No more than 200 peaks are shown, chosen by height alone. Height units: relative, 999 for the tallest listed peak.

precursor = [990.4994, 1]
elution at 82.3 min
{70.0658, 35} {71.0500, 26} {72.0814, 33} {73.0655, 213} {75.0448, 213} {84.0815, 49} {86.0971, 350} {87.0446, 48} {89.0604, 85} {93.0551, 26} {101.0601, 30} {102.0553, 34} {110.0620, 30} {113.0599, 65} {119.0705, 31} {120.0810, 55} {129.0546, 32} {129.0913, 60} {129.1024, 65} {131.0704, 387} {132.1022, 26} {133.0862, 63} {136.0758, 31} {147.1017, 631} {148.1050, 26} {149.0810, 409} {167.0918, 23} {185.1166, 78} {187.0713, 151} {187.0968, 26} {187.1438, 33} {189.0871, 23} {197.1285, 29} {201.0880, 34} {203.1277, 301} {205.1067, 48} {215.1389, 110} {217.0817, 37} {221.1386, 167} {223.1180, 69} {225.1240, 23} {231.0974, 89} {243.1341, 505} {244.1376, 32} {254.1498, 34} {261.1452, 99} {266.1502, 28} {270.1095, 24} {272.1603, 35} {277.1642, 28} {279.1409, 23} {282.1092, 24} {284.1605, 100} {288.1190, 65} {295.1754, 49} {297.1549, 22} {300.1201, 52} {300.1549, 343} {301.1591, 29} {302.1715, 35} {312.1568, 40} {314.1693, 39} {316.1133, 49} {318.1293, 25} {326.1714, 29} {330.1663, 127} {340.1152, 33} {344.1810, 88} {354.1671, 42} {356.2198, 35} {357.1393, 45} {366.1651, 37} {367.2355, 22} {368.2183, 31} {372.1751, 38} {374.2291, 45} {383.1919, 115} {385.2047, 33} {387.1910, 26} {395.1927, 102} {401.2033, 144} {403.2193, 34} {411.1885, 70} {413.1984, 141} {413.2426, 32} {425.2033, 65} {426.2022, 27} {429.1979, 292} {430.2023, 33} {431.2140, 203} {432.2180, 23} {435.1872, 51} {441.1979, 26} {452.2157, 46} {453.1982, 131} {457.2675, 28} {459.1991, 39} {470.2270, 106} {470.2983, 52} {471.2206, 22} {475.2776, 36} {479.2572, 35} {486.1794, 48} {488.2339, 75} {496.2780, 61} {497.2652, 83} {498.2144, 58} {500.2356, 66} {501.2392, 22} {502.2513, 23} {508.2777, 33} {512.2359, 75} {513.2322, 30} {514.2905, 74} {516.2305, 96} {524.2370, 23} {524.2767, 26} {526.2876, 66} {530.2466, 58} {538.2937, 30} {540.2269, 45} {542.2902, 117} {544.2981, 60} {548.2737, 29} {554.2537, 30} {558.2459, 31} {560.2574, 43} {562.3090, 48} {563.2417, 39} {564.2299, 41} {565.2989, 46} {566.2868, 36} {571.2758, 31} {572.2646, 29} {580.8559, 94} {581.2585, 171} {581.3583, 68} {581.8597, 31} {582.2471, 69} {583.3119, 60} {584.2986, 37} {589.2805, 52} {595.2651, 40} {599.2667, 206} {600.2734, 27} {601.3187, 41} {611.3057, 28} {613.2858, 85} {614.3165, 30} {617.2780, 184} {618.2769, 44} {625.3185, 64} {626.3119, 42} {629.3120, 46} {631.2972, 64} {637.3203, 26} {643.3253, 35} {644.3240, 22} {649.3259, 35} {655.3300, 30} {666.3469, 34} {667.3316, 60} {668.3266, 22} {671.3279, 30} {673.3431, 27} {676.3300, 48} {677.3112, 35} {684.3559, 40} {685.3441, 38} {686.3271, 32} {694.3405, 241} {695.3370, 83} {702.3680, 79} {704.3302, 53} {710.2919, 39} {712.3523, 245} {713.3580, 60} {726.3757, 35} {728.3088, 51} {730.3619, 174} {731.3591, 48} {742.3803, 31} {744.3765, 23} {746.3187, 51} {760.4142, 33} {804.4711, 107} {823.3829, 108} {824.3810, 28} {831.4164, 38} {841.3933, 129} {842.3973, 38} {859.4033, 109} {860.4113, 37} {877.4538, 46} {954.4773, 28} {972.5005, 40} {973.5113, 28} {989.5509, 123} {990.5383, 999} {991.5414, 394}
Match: GELESTLEL
ID confidence: almost certain, 99%
Calculated mass: 989.4917 Da
Precursor mass error: +0.4 ppm
Explained intensity: 31%
Cleavages seen: 7 of 8
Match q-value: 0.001
Precursor neutral mass: 989.492 Da
Order not fixed by the main ion series: G1-E2
Annotation: imm. L/I (86.10); imm. E (102.06); y(1) (132.10); b(2) (187.07); y(2)-H2O (243.13); y(2)-H2O 13C (244.14); y(2) (261.15); a(3) (272.16); int. STL-H2O (284.16); int. EST-H2O (300.12); b(3) (300.15); b(3) 13C (301.16); int. STL (302.17); int. LES-H2O (312.16); int. EST (318.13); int. TLE-H2O (326.17); int. LES (330.17); int. TLE (344.18); int. ELE-H2O (354.17); y(3)-H2O (356.22); int. ELE (372.18); y(3) (374.23); a(4) (401.20); b(4)-H2O (411.19); b(4) (429.20); b(4) 13C (430.20); int. LEST (431.21); int. LEST 13C (432.22); y(4)-H2O (457.27); y(4) (475.28); a(5) (488.23); b(5)-H2O (498.21); b(5) (516.23); y(5)-H2O (544.30); y(5) (562.31); a(6) (589.28); b(6)-H2O (599.27); b(6)-H2O 13C (600.27); b(6) (617.28); b(6) 13C (618.28); y(6)-H2O (673.34); a(7) (702.37); b(7)-H2O (712.35); b(7)-H2O 13C (713.36); b(7) (730.36); b(7) 13C (731.36); b(8)-H2O (841.39); b(8)-H2O 13C (842.40); b(8) (859.40); b(8) 13C (860.41)

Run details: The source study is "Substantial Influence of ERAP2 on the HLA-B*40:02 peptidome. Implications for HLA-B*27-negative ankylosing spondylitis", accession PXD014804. Sample organism: Homo sapiens. Sample details: strain: HMy2.C1R transfected with HLA-B*40:02; material: B lymphoblastoid cells; extract: HLA class I-bound peptides (W6/32 immunoaffinity, acid elution). No protease digestion was performed before the peptides were measured. Fragmentation by HCD; spectra measured on Q Exactive.